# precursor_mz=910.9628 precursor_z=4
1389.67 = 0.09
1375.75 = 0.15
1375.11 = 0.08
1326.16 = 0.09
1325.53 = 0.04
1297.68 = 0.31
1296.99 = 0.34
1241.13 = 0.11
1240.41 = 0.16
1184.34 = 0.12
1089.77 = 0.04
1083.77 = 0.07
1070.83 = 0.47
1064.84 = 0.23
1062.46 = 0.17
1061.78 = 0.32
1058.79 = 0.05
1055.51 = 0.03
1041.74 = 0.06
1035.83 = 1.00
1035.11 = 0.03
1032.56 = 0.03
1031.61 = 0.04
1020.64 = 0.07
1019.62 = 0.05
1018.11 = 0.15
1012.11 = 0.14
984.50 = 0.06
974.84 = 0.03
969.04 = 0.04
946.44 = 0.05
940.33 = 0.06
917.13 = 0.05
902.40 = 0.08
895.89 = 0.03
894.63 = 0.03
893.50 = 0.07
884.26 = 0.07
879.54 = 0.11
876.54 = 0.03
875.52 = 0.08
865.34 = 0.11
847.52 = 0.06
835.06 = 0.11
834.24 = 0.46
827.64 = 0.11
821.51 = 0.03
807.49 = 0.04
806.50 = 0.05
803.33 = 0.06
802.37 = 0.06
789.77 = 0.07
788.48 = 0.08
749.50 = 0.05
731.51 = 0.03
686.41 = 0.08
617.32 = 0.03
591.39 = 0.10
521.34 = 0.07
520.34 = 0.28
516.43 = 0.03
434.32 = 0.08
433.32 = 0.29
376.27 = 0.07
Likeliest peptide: (+229.16)-AGDSEQTLQNHQQPN(+0.98)GGEPFLIGVSGGTASGK(+229.16) - tentative, 45%; alternatively (+229.16)-AGDSEQTLQN(+0.98)HQQPNGGEPFLIGVSGGTASGK(+229.16) - speculative, 15%; alternatively (+229.16)-AGDSEQ(+0.98)TLQNHQQPNGGEPFLIGVSGGTASGK(+229.16) - speculative, 10%; alternatively (+229.16)-AGDSEQTLQ(+0.98)NHQQPNGGEPFLIGVSGGTASGK(+229.16) - speculative, 10%
Identified fragments, taking the likeliest candidate: 376.27 -> y1, 433.32 -> y2, 434.32 -> y2 isotope, 520.34 -> y3, 521.34 -> y3 isotope, 591.39 -> y4, 731.51 -> y6-H2O, 749.50 -> y6, 788.48 -> y7-H2O, 806.50 -> y7, 834.24 -> b13^2, 875.52 -> y8-H2O, 893.50 -> y8, 894.63 -> y8 isotope, 1061.78 -> b18^2, 1240.41 -> b21^2, 1296.99 -> b22^2

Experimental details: Organism(s): Homo sapiens. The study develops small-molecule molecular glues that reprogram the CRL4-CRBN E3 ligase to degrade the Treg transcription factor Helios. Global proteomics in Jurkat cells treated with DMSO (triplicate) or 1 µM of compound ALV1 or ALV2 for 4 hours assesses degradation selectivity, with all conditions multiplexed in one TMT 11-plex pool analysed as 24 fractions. The sample: run type: fraction series; strain: Jurkat; material: cells; health: T-cell acute lymphoblastic leukemia cell line; time: 4 hours; tmt channels: vehicle (DMSO) x3, ALV1 1 µM, ALV2 1 µM; fraction: 7. The proteins underwent trypsin digestion. Spectra were acquired by CID fragmentation; the instrument was Orbitrap Fusion Lumos. Fragment masses are of low resolution, good to about 0.5 m/z.